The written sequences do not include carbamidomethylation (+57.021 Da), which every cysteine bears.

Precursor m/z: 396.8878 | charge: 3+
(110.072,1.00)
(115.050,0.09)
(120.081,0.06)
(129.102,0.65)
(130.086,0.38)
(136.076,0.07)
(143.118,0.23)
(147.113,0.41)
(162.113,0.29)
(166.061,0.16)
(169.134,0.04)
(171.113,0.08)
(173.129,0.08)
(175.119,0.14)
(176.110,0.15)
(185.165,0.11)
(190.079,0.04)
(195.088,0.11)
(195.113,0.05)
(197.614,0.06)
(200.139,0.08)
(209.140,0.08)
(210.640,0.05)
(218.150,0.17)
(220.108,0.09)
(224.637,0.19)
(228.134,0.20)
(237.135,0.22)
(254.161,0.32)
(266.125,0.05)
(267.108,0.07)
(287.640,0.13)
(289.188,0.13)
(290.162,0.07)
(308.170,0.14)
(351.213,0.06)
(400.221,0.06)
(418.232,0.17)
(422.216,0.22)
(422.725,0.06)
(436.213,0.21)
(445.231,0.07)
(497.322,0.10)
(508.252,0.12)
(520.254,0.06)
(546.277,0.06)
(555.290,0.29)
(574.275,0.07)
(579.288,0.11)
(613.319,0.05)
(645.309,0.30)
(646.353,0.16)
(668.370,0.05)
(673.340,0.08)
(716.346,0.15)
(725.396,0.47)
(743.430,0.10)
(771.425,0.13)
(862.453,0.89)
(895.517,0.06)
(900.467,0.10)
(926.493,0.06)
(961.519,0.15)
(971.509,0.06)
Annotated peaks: y1 +K = 147.11; y2 +A = 218.15; y3 +A = 289.19; y4 +E = 418.23; y5 +H = 555.29; y6 +L = 668.37; y7 +G = 725.40; y8 +H = 862.45; y9 +V = 961.52; b2 +GG = 115.05; b3 +L = 228.13; b8 = 771.43; b9 +E = 900.47; b10 +A = 971.51; y1-H2O = 129.10; y1-NH3 = 130.09; y4-H2O = 400.22; y8-H2O++ = 422.73; a3 = 200.14; a8 = 743.43; internal-GL-CO = 143.12; internal-GL = 171.11; internal-HG = 195.09; internal-VH-CO = 209.14; internal-VH = 237.14; internal-HE = 267.11; internal-HGL = 308.17; internal-HGLH = 445.23; immonium H = 110.07
Suggested sequence: GGLVHGLHEAAK
Posterior probability: 99%
Modifications: none | Elemental formula: C52H85N17O15 | Calculated mass: 1187.6411 Da | Precursor mass error: +0.4 ppm | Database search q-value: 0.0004 | Peptide ends: one end was not made by the enzyme

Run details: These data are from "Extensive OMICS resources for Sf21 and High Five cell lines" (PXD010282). Species in the dataset: Spodoptera frugiperda and Trichoplusia ni. Conditions of this sample: strain: Sf21; material: cells; extract: tryptic peptides, high pH reversed-phase prefractionated; method: MaxQuant Andromeda peak list, HCD FTMS. The protein sample was treated with trypsin for digestion. Peaks come from MaxQuant's processed lists, in which most multiply charged fragments are given as 1+.